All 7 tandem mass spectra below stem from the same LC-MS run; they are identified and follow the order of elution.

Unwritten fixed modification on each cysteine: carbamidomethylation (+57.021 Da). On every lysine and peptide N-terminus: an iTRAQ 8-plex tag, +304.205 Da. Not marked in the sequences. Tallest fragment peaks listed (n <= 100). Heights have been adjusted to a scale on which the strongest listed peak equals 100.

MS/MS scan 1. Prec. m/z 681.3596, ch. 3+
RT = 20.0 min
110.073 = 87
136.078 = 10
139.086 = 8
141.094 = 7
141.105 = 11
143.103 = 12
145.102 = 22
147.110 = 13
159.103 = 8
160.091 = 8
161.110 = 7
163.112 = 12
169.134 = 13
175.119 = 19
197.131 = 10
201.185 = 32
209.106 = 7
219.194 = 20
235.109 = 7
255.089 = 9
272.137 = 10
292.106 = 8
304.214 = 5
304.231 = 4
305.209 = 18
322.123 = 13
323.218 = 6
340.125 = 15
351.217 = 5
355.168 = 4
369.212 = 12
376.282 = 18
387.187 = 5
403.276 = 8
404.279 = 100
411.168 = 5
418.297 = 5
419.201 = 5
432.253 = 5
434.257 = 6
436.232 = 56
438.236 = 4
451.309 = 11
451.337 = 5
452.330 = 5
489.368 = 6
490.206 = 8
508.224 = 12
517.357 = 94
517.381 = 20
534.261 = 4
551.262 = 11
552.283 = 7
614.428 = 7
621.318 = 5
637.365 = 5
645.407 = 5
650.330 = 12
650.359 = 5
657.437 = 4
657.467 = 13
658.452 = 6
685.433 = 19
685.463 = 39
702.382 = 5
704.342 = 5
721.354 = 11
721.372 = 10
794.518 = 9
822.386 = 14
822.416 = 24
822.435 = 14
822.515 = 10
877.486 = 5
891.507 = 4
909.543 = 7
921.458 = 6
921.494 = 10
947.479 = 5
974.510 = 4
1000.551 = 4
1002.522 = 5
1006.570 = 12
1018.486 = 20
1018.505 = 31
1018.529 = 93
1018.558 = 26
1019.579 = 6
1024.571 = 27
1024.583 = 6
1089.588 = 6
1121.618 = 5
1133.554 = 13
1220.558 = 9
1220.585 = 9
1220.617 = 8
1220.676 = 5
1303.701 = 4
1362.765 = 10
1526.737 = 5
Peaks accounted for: 175.119 [y_1 +R], 436.232 [y_3 +FN], 551.262 [y_4 +D], 650.330 [y_5 +V], 721.354 [y_6 +A], 822.416 [y_7 +T], 921.494 [y_8 +V], 1018.529 [y_9 +P], 1133.554 [y_10 +D], 1220.585 [y_11 +S], 404.279 [b_1 +V], 517.357 [b_2 +L], 614.428 [b_3 +P], 685.463 [b_4 +A], 822.515 [b_5 +H], 909.543 [b_6 +S], 1024.571 [b_7 +D], 1121.618 [b_8 +P], 1220.676 [b_9 +V], 877.486 [b_14 2+], 272.137 [y_2-NH3], 419.201 [y_3-NH3], 704.342 [y_6-NH3], 1006.570 [b_7-H2O], 376.282 [a_1], 489.368 [a_2], 794.518 [a_5], 340.125 [internal-HSD], 369.212 [internal-PVTA], 387.187 [internal-TAVD], 110.073 [imm(H)], 305.209 [intact tag]
Putative peptide: VLPAHSDPVTAVDFNR [near certain]
Cleavages seen: 15 of 15; Order taken from the database: none

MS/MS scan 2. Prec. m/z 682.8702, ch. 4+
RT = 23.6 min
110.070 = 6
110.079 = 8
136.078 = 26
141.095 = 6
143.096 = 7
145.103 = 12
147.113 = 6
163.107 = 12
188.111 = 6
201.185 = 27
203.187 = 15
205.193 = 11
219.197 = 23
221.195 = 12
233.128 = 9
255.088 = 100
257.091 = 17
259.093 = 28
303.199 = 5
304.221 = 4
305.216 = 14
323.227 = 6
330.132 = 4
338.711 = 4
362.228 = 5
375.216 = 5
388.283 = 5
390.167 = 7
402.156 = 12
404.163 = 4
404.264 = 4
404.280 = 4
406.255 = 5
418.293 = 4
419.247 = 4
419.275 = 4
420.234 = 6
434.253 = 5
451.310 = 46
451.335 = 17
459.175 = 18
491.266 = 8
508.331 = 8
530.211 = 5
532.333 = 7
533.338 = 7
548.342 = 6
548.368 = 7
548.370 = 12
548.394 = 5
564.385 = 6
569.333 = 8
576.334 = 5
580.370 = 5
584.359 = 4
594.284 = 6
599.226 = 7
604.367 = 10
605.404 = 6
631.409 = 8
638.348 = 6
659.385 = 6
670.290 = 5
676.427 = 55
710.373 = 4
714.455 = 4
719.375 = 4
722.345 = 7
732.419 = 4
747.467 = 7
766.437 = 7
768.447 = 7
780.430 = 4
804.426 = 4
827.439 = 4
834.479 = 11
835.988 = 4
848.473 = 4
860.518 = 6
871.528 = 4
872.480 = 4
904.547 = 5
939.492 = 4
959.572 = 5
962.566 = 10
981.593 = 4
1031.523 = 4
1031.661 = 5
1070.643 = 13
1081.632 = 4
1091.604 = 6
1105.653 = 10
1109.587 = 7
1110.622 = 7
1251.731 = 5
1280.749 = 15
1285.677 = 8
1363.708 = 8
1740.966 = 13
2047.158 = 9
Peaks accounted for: 451.310 [y_1 +K], 548.370 [y_2 +P], 605.404 [y_3 +G], 303.199 [y_3 2+], 768.447 [y_4 +Y], 362.228 [b_1 +G], 638.348 [b_3 +EF], 1070.643 [b_4 +K], 584.359 [b_5 2+ +P], 1740.966 [b_10], 1110.622 [y_14-H2O 2+], 136.078 [imm(Y)]
Putative peptide: GEFKPLPYEAYGYGPK [near certain]
Cleavages seen: 9 of 15; Order taken from the database: E2-F3, L6-A10, Y11-G12

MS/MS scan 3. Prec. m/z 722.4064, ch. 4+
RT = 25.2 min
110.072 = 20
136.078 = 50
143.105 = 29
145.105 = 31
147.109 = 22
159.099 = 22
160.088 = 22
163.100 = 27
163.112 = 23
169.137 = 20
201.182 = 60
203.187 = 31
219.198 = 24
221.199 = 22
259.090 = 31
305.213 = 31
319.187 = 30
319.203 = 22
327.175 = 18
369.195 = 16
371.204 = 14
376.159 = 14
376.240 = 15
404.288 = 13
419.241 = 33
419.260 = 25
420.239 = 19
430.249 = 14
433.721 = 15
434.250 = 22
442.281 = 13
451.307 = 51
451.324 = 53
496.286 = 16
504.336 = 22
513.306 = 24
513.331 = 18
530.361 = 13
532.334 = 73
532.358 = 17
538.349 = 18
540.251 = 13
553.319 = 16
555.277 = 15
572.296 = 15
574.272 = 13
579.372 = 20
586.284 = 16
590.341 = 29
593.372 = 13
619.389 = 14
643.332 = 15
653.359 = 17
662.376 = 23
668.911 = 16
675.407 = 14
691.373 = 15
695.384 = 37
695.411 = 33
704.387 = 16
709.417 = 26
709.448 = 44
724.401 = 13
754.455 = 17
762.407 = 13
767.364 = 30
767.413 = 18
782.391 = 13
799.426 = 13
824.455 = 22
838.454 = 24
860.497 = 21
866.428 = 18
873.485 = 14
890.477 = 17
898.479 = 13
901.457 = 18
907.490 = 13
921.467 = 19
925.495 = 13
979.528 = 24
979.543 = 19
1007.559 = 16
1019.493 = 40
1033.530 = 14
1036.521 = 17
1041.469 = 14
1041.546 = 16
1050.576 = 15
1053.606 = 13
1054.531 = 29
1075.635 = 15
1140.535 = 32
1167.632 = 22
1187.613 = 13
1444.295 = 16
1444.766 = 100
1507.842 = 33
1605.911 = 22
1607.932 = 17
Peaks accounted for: 513.306 [y_4], 709.448 [y_6 +PV], 1507.842 [y_11], 860.497 [y_13 2+ +LV], 419.260 [b_1 +N], 532.334 [b_2 +I], 695.411 [b_3 +Y], 824.455 [b_4 +E], 925.495 [b_5 +T], 1054.531 [b_6 +E], 1167.632 [b_7 +L], 496.286 [y_4-NH3], 907.490 [b_5-H2O], 1036.521 [b_6-H2O], 504.336 [a_2], 110.072 [imm(H)], 136.078 [imm(Y)], 305.213 [intact tag]
Putative peptide: NIYETELLVGDGHKPVPLQR [near certain]
Cleavages seen: 10 of 19; Order taken from the database: L8-V9, G10-K14, P15-V16, P17-R20

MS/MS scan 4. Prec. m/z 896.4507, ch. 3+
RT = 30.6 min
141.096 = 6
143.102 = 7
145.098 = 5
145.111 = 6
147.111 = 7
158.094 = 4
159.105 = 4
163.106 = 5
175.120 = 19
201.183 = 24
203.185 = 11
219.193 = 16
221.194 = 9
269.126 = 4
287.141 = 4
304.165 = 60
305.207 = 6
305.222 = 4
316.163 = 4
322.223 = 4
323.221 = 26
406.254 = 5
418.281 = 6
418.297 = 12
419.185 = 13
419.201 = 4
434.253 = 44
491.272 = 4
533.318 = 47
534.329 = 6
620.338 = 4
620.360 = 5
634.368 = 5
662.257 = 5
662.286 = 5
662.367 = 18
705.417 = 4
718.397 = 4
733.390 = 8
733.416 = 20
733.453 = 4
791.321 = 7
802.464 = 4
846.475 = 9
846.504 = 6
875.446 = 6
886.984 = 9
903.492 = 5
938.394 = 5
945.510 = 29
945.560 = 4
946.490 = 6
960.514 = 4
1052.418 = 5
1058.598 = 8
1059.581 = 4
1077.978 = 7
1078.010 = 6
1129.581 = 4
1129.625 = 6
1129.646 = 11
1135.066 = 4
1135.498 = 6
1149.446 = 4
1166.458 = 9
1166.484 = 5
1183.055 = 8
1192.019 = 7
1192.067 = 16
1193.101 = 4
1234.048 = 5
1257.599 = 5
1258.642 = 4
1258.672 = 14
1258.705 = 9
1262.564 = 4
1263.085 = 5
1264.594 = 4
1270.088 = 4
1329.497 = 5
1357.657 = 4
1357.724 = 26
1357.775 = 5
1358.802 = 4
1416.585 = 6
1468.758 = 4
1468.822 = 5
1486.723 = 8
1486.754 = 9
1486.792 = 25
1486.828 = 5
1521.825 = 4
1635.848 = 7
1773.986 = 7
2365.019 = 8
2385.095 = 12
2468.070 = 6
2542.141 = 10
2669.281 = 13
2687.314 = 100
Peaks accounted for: 175.120 [y_1 +R], 1357.657 [y_8], 1486.723 [y_9 +E], 418.297 [b_1 +I], 533.318 [b_2 +D], 662.367 [b_3 +E], 733.416 [b_4 +A], 846.475 [b_5 +L], 158.094 [y_1-NH3], 634.368 [a_3]
Putative peptide: IDEALELLEEMKENSCR [very likely]
Cleavages seen: 8 of 16; Order taken from the database: E6-L8, E10-C16

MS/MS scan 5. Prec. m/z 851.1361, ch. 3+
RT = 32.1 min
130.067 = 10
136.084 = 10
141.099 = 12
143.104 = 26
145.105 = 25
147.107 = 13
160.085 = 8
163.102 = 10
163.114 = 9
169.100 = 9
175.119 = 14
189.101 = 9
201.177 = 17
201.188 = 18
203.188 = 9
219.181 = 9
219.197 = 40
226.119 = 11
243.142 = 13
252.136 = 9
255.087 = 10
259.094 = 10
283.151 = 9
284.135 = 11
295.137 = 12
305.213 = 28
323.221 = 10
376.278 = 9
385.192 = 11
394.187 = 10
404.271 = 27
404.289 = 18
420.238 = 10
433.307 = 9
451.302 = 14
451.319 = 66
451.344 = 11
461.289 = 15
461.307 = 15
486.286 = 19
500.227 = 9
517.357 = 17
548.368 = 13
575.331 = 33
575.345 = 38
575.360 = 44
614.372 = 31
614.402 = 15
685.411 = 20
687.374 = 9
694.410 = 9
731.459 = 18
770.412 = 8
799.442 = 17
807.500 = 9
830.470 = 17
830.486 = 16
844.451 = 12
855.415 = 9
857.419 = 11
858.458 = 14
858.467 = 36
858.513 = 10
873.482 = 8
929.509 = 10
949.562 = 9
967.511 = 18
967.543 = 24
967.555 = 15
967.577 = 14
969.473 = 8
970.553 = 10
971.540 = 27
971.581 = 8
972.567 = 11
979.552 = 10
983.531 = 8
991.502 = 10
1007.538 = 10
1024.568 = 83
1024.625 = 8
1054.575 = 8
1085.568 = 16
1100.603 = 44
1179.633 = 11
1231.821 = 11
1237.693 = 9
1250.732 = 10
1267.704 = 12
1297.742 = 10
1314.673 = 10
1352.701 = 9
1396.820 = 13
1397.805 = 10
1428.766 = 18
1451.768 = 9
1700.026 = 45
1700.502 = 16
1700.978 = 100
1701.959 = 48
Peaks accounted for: 451.319 [y_1 +K], 614.372 [y_2 +Y], 685.411 [y_3 +A], 967.555 [y_6 +PAN], 1024.568 [y_7 +G], 1237.693 [y_10 +GGV], 1352.701 [y_11 +D], 1451.768 [y_12 +V], 461.307 [b_2 +GV], 575.345 [b_3 +N], 858.467 [b_5 +PW], 1100.603 [b_7 +IE], 1314.673 [b_9 +VD], 1428.766 [b_11 +GG], 1007.538 [y_7-NH3], 433.307 [a_2], 226.119 [internal-GPA], 305.213 [intact tag]
Putative peptide: GVNPWIEVDGGVGPANAYK [near certain]
Cleavages seen: 12 of 18; Order taken from the database: G1-V2, P4-W5, I6-E7, P14-N16

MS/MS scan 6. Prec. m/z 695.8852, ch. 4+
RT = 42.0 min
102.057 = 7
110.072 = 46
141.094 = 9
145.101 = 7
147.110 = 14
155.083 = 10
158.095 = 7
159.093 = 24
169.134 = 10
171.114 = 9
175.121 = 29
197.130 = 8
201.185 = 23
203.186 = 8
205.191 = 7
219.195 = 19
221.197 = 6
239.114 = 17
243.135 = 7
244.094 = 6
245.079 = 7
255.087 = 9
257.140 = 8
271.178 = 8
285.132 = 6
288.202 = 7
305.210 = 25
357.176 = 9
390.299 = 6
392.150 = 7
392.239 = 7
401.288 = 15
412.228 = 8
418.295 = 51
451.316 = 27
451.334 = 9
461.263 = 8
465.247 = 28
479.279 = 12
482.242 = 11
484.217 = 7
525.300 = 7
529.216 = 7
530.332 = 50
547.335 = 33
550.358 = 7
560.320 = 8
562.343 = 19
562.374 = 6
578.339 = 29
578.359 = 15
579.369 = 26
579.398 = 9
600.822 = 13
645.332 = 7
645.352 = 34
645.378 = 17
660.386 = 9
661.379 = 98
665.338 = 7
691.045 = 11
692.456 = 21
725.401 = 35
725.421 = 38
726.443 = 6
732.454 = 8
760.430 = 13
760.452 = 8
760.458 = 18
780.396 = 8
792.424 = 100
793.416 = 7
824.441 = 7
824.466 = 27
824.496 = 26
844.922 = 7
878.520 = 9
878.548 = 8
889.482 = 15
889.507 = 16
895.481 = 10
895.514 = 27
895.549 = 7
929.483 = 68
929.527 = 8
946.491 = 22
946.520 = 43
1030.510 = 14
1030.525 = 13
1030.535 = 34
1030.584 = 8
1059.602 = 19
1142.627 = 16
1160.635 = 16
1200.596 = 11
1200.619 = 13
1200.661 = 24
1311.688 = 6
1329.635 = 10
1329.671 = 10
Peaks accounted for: 451.316 [y_1 +K], 579.369 [y_2 +Q], 692.456 [y_3 +I], 878.548 [y_4 +W], 392.239 [b_1 +S], 479.279 [b_2 +S], 578.339 [b_3 +V], 725.421 [b_4 +F], 824.496 [b_5 +V], 895.514 [b_6 +A], 562.343 [y_2-NH3], 1142.627 [y_18-H2O 2+], 461.263 [b_2-H2O], 550.358 [a_3], 159.093 [imm(W)], 305.210 [intact tag]
Putative peptide: SSVFVAPTPGMPVSQIWIQK [near certain]
Cleavages seen: 10 of 19; Order taken from the database: P7-I16

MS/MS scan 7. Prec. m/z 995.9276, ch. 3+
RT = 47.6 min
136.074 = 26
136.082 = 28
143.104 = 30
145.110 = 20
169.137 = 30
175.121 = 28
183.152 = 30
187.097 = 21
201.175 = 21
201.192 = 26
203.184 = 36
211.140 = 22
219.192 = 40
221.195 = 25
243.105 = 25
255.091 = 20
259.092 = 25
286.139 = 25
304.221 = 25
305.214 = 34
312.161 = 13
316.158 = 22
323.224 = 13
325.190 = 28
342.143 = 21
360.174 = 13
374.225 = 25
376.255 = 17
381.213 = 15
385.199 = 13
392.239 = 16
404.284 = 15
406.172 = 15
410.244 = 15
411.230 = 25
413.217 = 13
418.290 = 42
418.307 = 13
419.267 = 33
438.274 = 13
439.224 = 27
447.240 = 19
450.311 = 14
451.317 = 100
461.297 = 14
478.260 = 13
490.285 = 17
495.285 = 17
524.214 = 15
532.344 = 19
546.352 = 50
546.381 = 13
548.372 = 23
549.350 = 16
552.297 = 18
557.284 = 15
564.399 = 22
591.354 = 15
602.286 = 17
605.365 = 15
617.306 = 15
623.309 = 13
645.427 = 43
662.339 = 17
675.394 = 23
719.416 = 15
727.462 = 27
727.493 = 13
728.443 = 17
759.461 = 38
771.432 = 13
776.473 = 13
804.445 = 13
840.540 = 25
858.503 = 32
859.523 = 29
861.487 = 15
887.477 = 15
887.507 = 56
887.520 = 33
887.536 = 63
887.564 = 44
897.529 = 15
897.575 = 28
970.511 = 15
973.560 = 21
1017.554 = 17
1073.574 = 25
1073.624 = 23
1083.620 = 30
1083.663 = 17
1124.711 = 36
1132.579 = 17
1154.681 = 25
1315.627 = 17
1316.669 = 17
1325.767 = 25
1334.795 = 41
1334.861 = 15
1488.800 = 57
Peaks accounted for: 451.317 [y_1 +K], 564.399 [y_2 +L], 727.462 [y_3 +Y], 840.540 [y_4 +I], 897.575 [y_5 +G], 1124.711 [y_7 +NL], 1334.861 [y_9 +PI], 418.290 [b_1 +L], 546.352 [b_2 +Q], 645.427 [b_3 +V], 759.461 [b_4 +N], 887.520 [b_5 +Q], 1083.663 [b_7 +PV], 1154.681 [b_8 +A], 1325.767 [b_10 +GN], 1488.800 [b_11 +Y], 859.523 [a_5], 406.172 [internal-AGNY], 602.286 [internal-PVAGNY], 136.074 [imm(Y)], 305.214 [intact tag]
Putative peptide: LQVNQPVAGNYYPINLGIYLK [near certain]
Cleavages seen: 16 of 20; Order taken from the database: P6-V7, G9-N10, P13-I14, N15-L16

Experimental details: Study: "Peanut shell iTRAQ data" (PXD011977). The sample comes from Arachis hypogaea. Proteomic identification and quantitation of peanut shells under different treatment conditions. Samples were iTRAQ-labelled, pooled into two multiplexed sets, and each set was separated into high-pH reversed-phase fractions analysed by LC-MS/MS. Experimental condition: run type: fraction series; material: shell; extract: high-pH reversed-phase peptide fraction; itraq channels: mixed treatment conditions. For digestion, trypsin was used. Instrument used: TripleTOF 5600.